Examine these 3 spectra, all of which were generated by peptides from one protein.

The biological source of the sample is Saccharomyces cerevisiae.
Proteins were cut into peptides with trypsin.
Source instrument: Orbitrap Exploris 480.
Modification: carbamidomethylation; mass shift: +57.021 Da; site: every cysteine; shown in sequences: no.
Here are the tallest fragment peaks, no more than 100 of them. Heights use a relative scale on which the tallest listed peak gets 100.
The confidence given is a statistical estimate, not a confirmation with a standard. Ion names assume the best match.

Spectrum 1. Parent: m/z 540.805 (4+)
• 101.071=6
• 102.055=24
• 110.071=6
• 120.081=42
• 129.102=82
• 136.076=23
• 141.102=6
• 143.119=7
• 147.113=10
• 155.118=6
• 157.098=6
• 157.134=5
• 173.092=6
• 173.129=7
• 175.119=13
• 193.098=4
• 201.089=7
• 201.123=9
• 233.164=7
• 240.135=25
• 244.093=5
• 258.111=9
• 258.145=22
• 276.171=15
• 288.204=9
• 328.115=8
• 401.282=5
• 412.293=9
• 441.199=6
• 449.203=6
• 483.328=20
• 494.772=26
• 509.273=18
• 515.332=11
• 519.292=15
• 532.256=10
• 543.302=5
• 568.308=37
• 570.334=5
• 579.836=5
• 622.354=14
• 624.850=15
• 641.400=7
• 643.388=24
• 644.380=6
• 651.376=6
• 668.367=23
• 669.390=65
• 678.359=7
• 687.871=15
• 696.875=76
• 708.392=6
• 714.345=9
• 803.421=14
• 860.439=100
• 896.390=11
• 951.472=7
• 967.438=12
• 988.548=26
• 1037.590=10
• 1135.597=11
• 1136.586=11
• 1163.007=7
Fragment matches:
860.439,y8+
129.102,int GV-CO
696.875,y13++
669.390,b7+
120.081,imm(F)
568.308,y10++
494.772,y9++
988.548,y9+
240.135,int GSL-H2O
643.388,y6+
102.055,imm(E)
668.367,y12++
258.145,int GSL
483.328,b5+
687.871,y13-H2O++
276.171,int FK
624.850,y11++
803.421,y7+
175.119,y1+
1135.597,y10+
515.332,y4+
201.123,int SL
412.293,b4+
258.111,int AEG
288.204,y2+
233.164,b5-H2O++
641.400,a7+
201.089,int AE
173.129,int SL-CO
651.376,b7-H2O+
173.092,int AE-CO
157.098,int GV
401.282,y3+
What it could be: {"KIVAAEGVGSLFKGCGANILR": "99%"}

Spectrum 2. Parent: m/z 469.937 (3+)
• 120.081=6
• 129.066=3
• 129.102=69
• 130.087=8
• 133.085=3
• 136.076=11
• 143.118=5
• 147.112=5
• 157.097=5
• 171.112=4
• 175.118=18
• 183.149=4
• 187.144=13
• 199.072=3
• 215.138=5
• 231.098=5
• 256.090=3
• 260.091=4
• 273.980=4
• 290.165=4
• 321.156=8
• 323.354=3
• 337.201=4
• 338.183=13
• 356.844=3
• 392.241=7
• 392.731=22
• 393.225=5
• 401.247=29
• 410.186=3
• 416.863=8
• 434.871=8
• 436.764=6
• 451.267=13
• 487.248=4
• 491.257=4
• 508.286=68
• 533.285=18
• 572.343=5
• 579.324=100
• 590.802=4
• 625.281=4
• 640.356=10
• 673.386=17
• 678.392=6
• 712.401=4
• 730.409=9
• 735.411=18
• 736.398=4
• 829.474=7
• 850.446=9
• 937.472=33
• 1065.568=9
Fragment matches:
579.324,y5+
129.102,int GV-CO
508.286,y4+
937.472,y9+
533.285,y10++
175.118,y1+
735.411,y7+
673.386,b6+
451.267,y3+
338.183,y2+
187.144,int TL-CO
136.076,imm(Y)
640.356,y12++
730.409,b7+
1065.568,y10+
850.446,y8+
321.156,y2-NH3+
829.474,b8+
678.392,y6+
157.097,int GV
143.118,int VA-CO
215.138,int TL
171.112,int VA
290.165,y5++
712.401,b7-H2O+
491.257,y4-NH3+
337.201,b6++
129.066,int AG
What it could be: {"KTLKSDGVAGLYR": "99%"}

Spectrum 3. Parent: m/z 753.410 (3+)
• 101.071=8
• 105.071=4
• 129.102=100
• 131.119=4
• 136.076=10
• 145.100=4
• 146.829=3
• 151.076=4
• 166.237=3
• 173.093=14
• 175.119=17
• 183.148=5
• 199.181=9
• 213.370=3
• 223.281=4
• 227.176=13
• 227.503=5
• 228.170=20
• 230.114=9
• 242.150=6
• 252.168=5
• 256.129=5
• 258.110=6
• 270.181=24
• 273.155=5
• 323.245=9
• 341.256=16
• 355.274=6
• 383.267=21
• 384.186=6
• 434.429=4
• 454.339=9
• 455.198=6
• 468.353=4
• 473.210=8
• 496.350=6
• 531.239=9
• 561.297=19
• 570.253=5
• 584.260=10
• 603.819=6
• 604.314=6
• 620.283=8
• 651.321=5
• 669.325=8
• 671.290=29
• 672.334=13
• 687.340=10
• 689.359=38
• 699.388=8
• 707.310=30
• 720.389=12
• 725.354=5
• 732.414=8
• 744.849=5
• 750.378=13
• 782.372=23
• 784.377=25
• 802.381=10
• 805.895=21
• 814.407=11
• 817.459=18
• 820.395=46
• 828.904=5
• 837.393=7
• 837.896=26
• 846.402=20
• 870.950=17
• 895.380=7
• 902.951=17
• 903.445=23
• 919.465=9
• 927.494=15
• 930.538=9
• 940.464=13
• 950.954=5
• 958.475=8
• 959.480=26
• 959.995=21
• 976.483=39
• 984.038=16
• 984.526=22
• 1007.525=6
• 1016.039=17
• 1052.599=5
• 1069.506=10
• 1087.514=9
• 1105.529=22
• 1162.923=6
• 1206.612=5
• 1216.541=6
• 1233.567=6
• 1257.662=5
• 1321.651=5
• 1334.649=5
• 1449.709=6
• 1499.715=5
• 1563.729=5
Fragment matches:
689.359,y6+
959.480,y16++
837.896,y14-NH3++
782.372,y13++
903.445,y15++ isotope
846.402,y14++
228.170,b2+
561.297,y5+
817.459,y7+
902.951,y15++
1016.039,y17++
870.950,y15-CH4SO++
175.119,y1+
341.256,b3+
984.038,y17-CH4SO++
927.494,y16-CH4SO++
672.334,y6-NH3+
750.378,y13-CH4SO++
720.389,y18+++
814.407,y14-CH4SO++
323.245,b3-H2O+
930.538,y8+
454.339,b4+
101.071,imm(Q)
837.393,y14-H2O++
1449.709,y12+
603.819,y10++
355.274,int KLL
1007.525,y17-NH3++
1321.651,y11+
725.354,y12++
1206.612,y10+
1052.599,b9+
1563.729,y13+
468.353,int KLLI
What it could be: {"VKLLIQNQDEM[Oxidation]LKQGTLDR": "99%"}

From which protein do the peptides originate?
ADP,ATP carrier protein 2 (PET9, P18239).

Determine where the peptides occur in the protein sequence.
VKLLIQNQDEMLKQGTLDR (47-65), KTLKSDGVAGLYR (179-191), KIVAAEGVGSLFKGCGANILR (274-294).

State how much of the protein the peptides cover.
17%, that is 53 of 318 residues.